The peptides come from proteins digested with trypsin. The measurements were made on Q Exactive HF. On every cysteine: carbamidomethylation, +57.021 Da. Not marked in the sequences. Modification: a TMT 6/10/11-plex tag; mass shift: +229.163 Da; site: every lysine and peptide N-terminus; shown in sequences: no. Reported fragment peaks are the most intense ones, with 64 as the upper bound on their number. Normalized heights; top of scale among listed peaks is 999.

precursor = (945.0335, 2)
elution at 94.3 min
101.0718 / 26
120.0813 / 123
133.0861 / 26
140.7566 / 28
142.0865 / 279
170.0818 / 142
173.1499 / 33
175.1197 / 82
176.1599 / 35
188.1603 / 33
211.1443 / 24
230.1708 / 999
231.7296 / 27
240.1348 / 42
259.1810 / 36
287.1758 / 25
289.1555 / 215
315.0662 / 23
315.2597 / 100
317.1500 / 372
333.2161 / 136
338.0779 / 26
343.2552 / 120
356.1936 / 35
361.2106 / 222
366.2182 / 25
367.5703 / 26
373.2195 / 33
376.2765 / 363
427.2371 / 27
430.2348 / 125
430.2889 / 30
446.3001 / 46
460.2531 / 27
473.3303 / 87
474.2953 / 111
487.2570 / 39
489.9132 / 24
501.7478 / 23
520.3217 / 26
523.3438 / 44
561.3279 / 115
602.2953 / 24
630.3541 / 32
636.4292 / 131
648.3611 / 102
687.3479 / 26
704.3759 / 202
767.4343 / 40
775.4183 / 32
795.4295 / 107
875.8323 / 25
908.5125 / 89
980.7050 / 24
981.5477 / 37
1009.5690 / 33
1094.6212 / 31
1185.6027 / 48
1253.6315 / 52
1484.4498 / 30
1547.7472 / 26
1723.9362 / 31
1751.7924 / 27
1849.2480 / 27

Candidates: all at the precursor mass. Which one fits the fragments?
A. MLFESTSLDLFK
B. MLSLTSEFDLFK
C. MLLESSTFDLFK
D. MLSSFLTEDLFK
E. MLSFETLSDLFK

Selected: D, MLSSFLTEDLFK. Matched ions (b and y): 6 for A, 7 for B, 6 for C, 12 for D and 7 for E.

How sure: 99%
Peak labels: 376.2765 -> y1 | 523.3438 -> y2 | 636.4292 -> y3 | 981.5477 -> y6 | 361.2106 -> b1 | 474.2953 -> b2 | 561.3279 -> b3 | 648.3611 -> b4 | 795.4295 -> b5 | 908.5125 -> b6 | 1009.5690 -> b7 | 1253.6315 -> b9 | 630.3541 -> b4-H2O | 333.2161 -> a1 | 446.3001 -> a2 | 767.4343 -> a5 | 120.0813 -> imm(F) | 230.1708 -> intact tag